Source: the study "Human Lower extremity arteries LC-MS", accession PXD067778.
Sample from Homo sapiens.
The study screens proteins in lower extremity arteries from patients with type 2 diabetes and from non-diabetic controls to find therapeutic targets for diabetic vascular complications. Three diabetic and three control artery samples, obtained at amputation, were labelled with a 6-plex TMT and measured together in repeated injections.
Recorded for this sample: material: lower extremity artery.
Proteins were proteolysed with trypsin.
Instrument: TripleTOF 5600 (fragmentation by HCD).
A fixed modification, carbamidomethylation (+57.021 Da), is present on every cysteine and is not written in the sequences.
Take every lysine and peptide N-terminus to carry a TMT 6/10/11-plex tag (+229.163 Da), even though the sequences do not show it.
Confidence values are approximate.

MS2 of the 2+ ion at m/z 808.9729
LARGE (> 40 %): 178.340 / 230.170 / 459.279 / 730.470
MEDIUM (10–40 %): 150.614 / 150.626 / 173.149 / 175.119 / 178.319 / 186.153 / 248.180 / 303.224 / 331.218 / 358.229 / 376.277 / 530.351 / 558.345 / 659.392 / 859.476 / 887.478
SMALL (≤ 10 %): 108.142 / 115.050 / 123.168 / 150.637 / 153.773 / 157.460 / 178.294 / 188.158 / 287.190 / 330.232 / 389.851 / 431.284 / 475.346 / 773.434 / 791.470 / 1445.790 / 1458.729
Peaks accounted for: 230.170 tag ion, 459.279 b2, 730.470 y5, 376.277 y1, 331.218 b1, 887.478 b6, 558.345 b3, 530.351 a3, 303.224 a1, 659.392 b4, 431.284 a2, 475.346 y2, 773.434 b5
Call: TQVTNNPGTVK 99%
Share of listed intensity explained: 54%; Source protein: Isoform 3 of PDZ and LIM domain protein 5 (PDLIM5, Q96HC4-3); Residues: 99-109; Protein's organism: Homo sapiens; Order taken from the database: P7-T9